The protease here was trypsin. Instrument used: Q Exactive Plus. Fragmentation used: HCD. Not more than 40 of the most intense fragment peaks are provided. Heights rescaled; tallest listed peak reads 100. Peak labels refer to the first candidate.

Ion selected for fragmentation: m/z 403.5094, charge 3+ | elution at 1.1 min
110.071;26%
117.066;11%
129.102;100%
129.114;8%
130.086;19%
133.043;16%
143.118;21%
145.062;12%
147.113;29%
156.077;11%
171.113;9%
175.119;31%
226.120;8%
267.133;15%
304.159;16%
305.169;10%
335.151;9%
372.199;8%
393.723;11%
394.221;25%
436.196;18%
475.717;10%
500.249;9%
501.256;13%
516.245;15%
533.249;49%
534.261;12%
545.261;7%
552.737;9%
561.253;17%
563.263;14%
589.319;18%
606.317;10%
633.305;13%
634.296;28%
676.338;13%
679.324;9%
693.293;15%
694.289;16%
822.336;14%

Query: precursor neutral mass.
The calculation (m/z − 1.00728) × 3 returns 1207.506 Da.

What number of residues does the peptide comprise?
Number of residues: 10.

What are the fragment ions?
175.119,y1
335.151,y2
436.196,y3
533.249,y4
267.133,y4²⁺
693.293,y5
822.336,y6
475.717,y7²⁺
561.253,y9²⁺
145.062,b2
516.245,b5
552.737,y9-NH3²⁺
117.066,a2
129.114,imm R
133.043,imm C(cam)

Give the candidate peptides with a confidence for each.
SGNKEC[Carbamidomethyl]PTC[Carbamidomethyl]R - 99%

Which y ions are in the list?
y1, y2, y3, y4, y5, y6, y7 and y9.

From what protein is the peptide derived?
E3 ubiquitin-protein ligase RING1 (RING1, Q06587), residues 79 to 88 (shared; other genes: 1).